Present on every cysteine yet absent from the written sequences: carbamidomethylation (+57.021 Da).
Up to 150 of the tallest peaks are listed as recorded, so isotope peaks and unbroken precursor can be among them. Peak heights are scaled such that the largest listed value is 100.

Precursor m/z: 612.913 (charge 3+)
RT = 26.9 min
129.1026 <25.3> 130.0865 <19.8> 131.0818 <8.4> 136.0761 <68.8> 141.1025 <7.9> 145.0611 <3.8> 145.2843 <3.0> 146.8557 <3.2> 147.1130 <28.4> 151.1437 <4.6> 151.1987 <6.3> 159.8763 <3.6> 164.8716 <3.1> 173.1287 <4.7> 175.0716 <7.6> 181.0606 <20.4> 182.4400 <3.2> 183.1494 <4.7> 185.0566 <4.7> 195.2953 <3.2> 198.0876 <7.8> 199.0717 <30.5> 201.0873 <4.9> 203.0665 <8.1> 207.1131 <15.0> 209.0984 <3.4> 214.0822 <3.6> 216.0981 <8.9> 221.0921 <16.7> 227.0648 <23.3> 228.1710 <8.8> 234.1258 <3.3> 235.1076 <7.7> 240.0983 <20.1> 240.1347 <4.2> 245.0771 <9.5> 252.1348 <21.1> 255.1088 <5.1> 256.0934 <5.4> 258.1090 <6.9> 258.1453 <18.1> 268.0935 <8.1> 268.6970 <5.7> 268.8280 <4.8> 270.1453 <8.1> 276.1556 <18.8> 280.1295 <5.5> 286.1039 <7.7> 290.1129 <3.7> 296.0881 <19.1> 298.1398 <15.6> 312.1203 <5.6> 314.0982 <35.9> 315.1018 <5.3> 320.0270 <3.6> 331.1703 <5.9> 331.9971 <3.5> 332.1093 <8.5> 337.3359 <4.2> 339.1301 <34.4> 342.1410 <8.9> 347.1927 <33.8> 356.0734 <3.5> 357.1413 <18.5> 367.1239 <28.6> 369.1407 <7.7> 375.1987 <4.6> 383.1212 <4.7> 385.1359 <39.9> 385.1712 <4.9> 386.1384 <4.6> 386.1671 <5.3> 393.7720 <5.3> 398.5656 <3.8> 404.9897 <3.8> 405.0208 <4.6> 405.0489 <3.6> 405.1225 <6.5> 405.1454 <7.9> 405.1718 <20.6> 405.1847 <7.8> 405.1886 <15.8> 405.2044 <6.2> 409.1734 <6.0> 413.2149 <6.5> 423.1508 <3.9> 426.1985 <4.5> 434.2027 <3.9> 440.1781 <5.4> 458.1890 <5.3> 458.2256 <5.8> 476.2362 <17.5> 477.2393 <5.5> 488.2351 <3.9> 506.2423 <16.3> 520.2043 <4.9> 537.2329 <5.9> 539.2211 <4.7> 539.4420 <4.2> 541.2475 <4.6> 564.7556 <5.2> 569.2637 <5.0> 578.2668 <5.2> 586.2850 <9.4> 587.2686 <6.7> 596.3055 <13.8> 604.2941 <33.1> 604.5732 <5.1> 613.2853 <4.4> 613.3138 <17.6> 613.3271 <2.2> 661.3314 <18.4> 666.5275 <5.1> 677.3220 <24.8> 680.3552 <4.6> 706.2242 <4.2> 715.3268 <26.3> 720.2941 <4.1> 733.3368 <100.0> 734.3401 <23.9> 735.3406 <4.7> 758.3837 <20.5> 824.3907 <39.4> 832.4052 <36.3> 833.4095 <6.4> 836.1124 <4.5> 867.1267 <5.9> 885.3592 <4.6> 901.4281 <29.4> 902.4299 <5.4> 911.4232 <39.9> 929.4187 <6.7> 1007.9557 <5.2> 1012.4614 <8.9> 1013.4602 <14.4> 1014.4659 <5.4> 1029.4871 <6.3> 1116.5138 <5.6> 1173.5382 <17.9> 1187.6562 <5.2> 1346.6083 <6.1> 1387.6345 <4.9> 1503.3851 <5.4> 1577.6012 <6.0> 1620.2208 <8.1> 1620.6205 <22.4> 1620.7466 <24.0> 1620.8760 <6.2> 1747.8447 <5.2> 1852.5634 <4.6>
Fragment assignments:
147.11  y1 +K
276.16  y2 +E
347.19  y3 +A
476.24  y4 +E
604.29  y5 +Q
733.34  y6 +E
832.41  y7 +V
245.08  b2 +ED
332.11  b3 +S
129.10  y1-H2O
130.09  y1-NH3
258.15  y2-H2O
458.23  y4-H2O
586.29  y5-H2O
587.27  y5-NH3
715.33  y6-H2O
901.43  y8-H2O
1029.49  y9-H2O
1116.51  y10-H3PO4
1173.54  y11-H3PO4
227.06  b2-H2O
314.10  b3-H2O
385.14  b4-H2O
175.07  int DS-CO
185.06  int DS-H2O
198.09  int QS-H2O
201.09  int EA
203.07  int DS
207.11  int AY-CO
216.10  int QS
221.09  int YG
235.11  int AY
240.10  int EQ-H2O
258.11  int EQ
458.19  int EQEA
136.08  immonium Y
315.10  b3-H2O iso1
386.14  b4-H2O iso1
477.24  y4 iso1
734.34  y6 iso1
735.34  y6 iso2
833.41  y7 iso1
902.43  y8-H2O iso1
Putative IDs:
#1 EDSAYGS[+79.9663]QSVEQEAEK | 45%
#2 EDSAYGSQS[+79.9663]VEQEAEK | 45%
Positional isomers that this scan does not fully resolve.
Protein match: Nuclear factor NF-kappa-B p100 subunit (NFKB2, Q00653); Residues: 864-879

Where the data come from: Sampled organism(s): Homo sapiens. The sample: strain: U2OS expressing HA-RelA; material: HA-RelA immunoprecipitate from cell lysate; genotype: stable HA-RelA expression; extract: TiO2 phosphopeptide enrichment; medium: DMEM with 10% fetal bovine serum. Digestion protease: trypsin. Peptides were fragmented with CID and the spectra were recorded on Q Exactive HF.